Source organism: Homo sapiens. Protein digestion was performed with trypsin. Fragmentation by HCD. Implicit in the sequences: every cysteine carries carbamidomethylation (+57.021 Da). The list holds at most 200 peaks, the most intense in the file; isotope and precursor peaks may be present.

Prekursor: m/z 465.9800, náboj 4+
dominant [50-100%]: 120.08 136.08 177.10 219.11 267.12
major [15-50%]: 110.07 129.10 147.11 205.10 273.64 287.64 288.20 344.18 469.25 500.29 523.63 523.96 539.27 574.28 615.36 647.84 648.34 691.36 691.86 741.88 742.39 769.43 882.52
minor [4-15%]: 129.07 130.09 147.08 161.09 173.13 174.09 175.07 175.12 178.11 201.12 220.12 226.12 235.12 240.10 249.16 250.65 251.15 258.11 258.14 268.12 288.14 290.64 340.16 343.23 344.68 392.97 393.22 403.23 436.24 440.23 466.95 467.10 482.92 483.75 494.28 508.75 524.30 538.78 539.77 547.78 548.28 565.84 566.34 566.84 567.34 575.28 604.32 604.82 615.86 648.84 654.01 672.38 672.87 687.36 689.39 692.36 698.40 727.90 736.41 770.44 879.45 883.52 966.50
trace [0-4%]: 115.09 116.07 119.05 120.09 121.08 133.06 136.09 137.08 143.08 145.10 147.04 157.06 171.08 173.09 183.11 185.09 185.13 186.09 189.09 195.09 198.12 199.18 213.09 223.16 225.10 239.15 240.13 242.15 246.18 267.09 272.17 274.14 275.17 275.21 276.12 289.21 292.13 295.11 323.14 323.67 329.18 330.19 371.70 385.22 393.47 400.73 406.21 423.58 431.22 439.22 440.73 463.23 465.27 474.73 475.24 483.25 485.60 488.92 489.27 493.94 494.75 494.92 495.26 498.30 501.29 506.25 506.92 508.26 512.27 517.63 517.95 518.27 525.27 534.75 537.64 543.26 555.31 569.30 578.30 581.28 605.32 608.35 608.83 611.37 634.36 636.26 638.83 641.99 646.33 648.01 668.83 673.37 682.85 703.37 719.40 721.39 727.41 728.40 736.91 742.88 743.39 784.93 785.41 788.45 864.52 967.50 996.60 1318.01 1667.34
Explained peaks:
147.11 y1 +K
275.21 y2 +K
242.15 y4++ +AH
611.37 y5 +Q
371.70 y6++ +M
879.45 y7 +H
440.23 y7++
966.50 y8 +S
483.75 y8++
547.78 y9++ +Q
604.32 y10++ +L
647.84 y11++ +S
691.36 y12++ +S
741.88 y13++ +T
494.92 y13+++
205.10 b2 +GF
292.13 b3 +S
129.10 y1-H2O
130.09 y1-NH3
198.12 y3-NH3++
475.24 y8-NH3++
538.78 y9-H2O++
539.27 y9-NH3++
638.83 y11-H2O++
682.85 y12-NH3++
636.26 b7-H2O
177.10 a2
258.11 int. SST-H2O
276.12 int. SST
329.18 int. SLQ
110.07 imm H
120.08 imm F
121.08 imm F M+1
178.11 a2 M+1
440.73 y7++ M+1
495.26 y13+++ M+1
539.77 y9-NH3++ M+1
548.28 y9++ M+1
648.34 y11++ M+1
648.84 y11++ M+2
691.86 y12++ M+1
692.36 y12++ M+2
967.50 y8 M+1
Putative IDs: {"GFSSTSSLQSHMQAHKK": "confident, 99%"}
Theoretical neutral mass: 1859.8948 Da
Precursor mass error: -2.1 ppm
Matched intensity: 30%
Source protein: Zinc finger protein 423 (ZNF423, Q2M1K9)
Location: 230-246
Measured neutral mass: 1859.891 Da
Order not fixed by the main ion series: G1-F2, A14-H15